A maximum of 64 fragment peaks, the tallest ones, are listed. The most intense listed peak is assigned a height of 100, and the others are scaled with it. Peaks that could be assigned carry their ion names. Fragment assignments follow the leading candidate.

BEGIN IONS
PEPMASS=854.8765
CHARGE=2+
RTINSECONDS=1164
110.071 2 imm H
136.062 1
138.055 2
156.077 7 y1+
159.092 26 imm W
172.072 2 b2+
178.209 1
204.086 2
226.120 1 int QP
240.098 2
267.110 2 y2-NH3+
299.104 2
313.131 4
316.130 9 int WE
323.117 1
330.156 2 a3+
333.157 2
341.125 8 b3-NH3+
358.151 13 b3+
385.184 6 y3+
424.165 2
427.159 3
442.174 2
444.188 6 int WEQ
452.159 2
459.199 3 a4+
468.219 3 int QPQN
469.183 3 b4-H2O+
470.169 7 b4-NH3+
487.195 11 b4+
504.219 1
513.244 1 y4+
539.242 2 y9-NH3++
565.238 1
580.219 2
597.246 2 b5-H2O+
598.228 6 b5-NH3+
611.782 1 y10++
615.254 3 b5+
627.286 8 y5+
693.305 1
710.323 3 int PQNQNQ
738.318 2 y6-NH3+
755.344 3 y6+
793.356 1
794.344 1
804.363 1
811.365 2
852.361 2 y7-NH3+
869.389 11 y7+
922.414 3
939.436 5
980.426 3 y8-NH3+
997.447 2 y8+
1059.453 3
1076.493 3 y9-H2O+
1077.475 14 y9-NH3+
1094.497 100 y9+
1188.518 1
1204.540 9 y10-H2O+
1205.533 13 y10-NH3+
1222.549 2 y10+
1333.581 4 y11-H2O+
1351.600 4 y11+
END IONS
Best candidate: GNWEQPQNQNQTQH
Confidence: 0.99
Molecular formula: C70H101N25O26; Theoretical neutral mass: 1707.7350 Da; Precursor error: +2.0 ppm; Explained intensity: 86%; Measured neutral mass: 1707.738 Da; Cleavage: one end was not made by the enzyme; Order not fixed by the main ion series: G1-N2, T12-Q13

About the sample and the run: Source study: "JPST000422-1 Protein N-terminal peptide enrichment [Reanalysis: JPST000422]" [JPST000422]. HEK293T lysate in PTS buffer, TrypN digestion, SDB StageTip desalting; SCX HPLC (BioIEX) KCl gradient at pH 2.6, 1-min fractions; C18 nanoLC-MS/MS on Orbitrap Fusion Lumos, HCD top10. Conditions of this sample: run type: fraction series; organism: Homo sapiens; strain: HEK293T; material: cells; extract: TrypN digest, SCX salt gradient fractionation; fraction: SCX fraction 16. The peptides come from proteins digested with trypsin. MS/MS acquired on Orbitrap Fusion Lumos.